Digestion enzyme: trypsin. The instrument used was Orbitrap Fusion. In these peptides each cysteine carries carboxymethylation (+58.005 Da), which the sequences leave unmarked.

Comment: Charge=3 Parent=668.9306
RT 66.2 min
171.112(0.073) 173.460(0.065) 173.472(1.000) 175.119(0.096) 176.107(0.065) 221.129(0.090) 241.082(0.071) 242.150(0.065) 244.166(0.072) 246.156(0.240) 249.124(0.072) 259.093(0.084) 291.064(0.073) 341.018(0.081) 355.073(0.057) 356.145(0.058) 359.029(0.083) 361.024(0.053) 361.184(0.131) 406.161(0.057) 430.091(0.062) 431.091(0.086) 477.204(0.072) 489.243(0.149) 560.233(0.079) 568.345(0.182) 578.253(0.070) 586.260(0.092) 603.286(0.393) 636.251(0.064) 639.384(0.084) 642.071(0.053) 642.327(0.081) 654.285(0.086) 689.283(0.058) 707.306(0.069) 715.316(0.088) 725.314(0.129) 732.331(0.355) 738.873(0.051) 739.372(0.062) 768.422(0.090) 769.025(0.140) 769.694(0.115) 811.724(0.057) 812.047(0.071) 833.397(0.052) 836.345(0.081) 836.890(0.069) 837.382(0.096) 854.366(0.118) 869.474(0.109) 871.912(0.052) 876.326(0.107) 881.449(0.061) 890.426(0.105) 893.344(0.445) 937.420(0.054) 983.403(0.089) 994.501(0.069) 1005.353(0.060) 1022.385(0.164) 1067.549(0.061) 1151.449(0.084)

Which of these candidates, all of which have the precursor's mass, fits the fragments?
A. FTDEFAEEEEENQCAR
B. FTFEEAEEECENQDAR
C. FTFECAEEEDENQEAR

FTFEEAEEECENQDAR, labeled B. Matched b and y ions per candidate: 3 for A, 13 for B and 4 for C.

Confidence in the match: very strong
What each peak is:
y(1) 175.119
a(2) 221.129
EE-H2O internal 241.082
y(2) 246.156
b(2) 249.124
EE internal 259.093
EC internal 291.064
y(3) 361.184
FEE internal 406.161
y(4) 489.243
y(5)-NH3 586.260
y(5) 603.286
b(5) 654.285
b(6)-H2O 707.306
b(6) 725.314
y(6) 732.331
b(7)-H2O 836.345
b(7) 854.366
y(7)-NH3 876.326
y(7) 893.344
b(8) 983.403
y(8)-NH3 1005.353
y(8) 1022.385